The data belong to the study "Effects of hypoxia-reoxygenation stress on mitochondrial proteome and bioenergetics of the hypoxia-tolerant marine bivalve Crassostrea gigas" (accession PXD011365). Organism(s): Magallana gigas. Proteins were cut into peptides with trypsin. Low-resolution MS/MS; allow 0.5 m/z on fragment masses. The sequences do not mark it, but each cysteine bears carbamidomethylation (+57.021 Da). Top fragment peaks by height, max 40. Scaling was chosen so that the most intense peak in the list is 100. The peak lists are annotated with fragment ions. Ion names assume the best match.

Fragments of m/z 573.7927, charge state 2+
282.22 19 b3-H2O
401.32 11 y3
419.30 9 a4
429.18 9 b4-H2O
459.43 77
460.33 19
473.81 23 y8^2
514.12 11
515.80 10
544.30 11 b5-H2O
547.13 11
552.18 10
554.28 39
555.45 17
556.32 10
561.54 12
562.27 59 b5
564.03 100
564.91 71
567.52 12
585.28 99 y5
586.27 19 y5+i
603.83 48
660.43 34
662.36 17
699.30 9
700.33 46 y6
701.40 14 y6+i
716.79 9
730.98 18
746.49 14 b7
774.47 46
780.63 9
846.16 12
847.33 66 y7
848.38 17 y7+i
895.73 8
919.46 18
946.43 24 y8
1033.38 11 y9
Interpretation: ISVFDPSPER - 99%
Formula: C51H79N13O17
Theoretical neutral mass: 1145.5717 Da
Explained intensity: 42%
Bonds covered: 6 of 9
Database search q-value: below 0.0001
Protein: Protocadherin Fat 4 (CGI_10008703, K1PKG4)
Organism: Magallana gigas
Residues whose order the peaks leave open: P6-S7, P8-R10